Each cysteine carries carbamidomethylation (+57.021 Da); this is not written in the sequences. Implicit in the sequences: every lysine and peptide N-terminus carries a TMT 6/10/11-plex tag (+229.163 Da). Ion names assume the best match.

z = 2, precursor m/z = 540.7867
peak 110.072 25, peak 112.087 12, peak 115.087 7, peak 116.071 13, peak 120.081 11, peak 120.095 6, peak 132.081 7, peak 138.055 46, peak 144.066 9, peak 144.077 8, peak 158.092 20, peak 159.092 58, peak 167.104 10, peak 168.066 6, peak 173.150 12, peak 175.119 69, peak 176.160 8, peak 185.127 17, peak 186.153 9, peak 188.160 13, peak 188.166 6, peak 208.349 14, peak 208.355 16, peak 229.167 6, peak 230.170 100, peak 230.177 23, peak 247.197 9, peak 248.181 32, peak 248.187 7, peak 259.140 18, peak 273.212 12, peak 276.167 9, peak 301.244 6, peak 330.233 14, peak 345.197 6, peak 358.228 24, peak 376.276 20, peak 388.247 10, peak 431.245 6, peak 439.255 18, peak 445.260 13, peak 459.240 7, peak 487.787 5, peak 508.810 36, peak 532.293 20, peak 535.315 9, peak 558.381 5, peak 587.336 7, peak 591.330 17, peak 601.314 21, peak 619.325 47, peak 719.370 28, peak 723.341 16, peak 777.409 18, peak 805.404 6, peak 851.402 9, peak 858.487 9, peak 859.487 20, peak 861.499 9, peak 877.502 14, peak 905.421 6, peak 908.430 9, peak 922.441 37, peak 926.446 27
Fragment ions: 175.119 y(1); 276.167 y(2); 723.341 y(6); 358.228 b(1); 445.260 b(2); 532.293 b(3); 619.325 b(4); 805.404 b(5); 158.092 y(1)-17; 259.140 y(2)-17; 601.314 b(4)-18; 330.233 a(1); 591.330 a(4); 777.409 a(5); 112.087 immonium R-17; 159.092 immonium W; 230.170 cleaved tag
Matches:
1. QSSSWTR	99%
Chemical formula: C43[13C]4H74N13[15N]O15 | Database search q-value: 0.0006 | Source protein: Bcl2-associated agonist of cell death (BAD, Q92934) | Protein's organism: Homo sapiens | Precursor neutral mass: 1079.559 Da | Residues the ladder does not order: none

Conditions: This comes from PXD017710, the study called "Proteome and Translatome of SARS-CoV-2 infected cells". Sample: Homo sapiens. Experimental condition: run type: fraction series; material: cells; fraction: 4. enzyme=trypsin. Which instrument and fragmentation? Q Exactive HF and HCD.